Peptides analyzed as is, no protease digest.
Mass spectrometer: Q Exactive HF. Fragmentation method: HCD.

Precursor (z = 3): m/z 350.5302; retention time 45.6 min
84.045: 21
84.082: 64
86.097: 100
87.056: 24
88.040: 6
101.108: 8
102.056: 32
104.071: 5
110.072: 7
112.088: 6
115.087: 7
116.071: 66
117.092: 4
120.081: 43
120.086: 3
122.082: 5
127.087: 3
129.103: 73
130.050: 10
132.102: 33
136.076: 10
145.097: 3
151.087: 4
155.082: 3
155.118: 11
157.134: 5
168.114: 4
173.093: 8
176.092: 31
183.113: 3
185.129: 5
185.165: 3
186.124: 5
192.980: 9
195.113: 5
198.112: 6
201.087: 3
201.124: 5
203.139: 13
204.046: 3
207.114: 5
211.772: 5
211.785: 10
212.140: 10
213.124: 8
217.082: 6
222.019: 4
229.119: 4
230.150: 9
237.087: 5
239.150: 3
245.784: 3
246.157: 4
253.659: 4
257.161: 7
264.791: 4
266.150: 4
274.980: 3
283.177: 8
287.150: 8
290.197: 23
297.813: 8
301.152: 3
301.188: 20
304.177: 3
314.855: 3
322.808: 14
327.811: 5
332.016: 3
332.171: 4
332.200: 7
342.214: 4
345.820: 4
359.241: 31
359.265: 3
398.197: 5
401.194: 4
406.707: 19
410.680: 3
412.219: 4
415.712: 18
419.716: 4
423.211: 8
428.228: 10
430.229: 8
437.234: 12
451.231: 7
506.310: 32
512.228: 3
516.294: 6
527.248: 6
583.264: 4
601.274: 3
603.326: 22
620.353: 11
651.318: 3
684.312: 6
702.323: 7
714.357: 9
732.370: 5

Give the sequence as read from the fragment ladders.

The neutral mass is 1048.569 Da for the 3+ precursor at m/z 350.5302.

From the C-terminus, the y series, with water plus one proton (19.018) as its origin:
y1 132.102: +113.084 = L/I
y2 203.139: +71.037 = A
y3 359.241: +156.102 = R
y4 506.310: +147.069 = F
y5 620.353: +114.043 = N
End of the y ladder to MH+: 429.22 = a gap (residues unknown)

Beginning at a proton (1.007), read the b ions from the N-terminus:
b2 230.150: +229.143 = a gap that could be K + T
b3 301.188: +71.038 = A
b4 430.229: +129.041 = E

Together the steps give [229.143 Da]AENFRAL, with each open stretch written as its mass. Read L as L or I.

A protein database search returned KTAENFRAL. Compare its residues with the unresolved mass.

KT weighs 229.143, for the gap of 229.143.
Total: 1048.567 Da calculated, 1048.569 Da from the precursor.

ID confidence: 99%
Fragment ions: Imm-E-H2O = 84.045; Imm-K-NH3 = 84.082; Imm-L/I = 86.097; Imm-N = 87.056; a1 = 101.108; Imm-E = 102.056; Imm-R-NH3 = 112.088; Imm-F = 120.081; y1 = 132.102; y2-H2O = 185.129; y2 = 203.139; b2-H2O = 212.140; b2-NH3 = 213.124; b2 = 230.150; y4++ = 253.659; b3-H2O = 283.177; b3 = 301.188; y3-NH3 = 342.214; y3 = 359.241; b4-H2O = 412.219; b7-NH3++ = 415.712; b4 = 430.229; b8-NH3++ = 451.231; y4 = 506.310; b5-NH3 = 527.248; y5-NH3 = 603.326; y5 = 620.353; y6-NH3 = 732.370